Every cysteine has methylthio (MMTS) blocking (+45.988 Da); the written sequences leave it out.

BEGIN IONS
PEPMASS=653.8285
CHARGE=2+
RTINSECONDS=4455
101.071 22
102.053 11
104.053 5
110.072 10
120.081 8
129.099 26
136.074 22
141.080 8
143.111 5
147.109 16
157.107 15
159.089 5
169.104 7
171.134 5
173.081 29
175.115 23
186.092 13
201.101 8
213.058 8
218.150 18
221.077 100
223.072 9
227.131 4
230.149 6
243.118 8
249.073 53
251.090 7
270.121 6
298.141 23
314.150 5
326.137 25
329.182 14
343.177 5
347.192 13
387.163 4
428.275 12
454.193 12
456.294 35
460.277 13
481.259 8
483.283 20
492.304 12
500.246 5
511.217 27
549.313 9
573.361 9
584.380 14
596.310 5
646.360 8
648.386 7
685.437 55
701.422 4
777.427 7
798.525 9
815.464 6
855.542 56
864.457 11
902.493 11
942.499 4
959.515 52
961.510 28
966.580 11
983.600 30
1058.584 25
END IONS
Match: CVVGSNQLIEAK (confidence 0.99)
PTMs: only the fixed ones; Formula: C54H95N15O18S2; Calculated mass: 1305.6421 Da; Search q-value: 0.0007; Species: Gallus gallus; Observed mass: 1305.642 Da; Cleavage: one end was not made by the enzyme; Residues the ladder does not order: C1-V2, A11-K12
Ions assigned:
101.071,Q immonium
218.150,y2
221.077,a2
249.073,b2
329.182,y3-H2O
347.192,y3
387.163,internal GSNQ
460.277,y4
573.361,y5
701.422,y6
815.464,y7
902.493,y8
942.499,y9-NH3
959.515,y9
1058.584,y10

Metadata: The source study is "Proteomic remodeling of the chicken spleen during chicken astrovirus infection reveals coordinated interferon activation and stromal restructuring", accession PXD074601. The specimen is from Gallus gallus. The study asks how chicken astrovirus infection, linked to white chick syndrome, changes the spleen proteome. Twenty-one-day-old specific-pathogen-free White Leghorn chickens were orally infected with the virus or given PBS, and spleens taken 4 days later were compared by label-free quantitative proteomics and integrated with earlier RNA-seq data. Sample details: strain: specific-pathogen-free White Leghorn; material: spleen; time: 4 days post-infection. Proteolysis: trypsin. Mass spectrometer: Q Exactive.